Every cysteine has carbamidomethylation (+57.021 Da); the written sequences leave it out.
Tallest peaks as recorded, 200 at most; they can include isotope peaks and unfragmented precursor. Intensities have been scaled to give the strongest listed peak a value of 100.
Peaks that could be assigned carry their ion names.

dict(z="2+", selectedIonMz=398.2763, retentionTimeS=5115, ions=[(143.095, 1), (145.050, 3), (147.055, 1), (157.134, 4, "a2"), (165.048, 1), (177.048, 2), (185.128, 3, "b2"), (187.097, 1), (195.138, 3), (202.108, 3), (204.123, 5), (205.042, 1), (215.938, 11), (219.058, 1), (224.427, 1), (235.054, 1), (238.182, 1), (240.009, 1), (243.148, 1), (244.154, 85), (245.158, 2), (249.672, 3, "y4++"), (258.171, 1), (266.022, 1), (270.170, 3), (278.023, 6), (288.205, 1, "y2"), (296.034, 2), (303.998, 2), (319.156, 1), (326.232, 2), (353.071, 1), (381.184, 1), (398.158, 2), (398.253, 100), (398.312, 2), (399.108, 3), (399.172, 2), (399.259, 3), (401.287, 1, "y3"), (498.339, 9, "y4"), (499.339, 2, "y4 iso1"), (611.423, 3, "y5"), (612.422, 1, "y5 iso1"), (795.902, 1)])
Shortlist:
* ALLPLLR: toss-up, 40%
* ALLPILR: toss-up, 40%
* another sequence or form: long shot, 20%
I/L variants: identical fragment masses.

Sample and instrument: The specimen is from Danio rerio. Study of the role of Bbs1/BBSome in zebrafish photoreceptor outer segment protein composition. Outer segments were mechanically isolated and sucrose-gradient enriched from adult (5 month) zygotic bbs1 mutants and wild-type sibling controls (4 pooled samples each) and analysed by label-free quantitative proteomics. Sample conditions: material: photoreceptor outer segments (retina); genotype: bbs1 knockout; time: adult, 5 months; extract: sucrose gradient enriched outer segments. The peptides result from digestion with trypsin. Data were collected with HCD fragmentation on Q Exactive HF.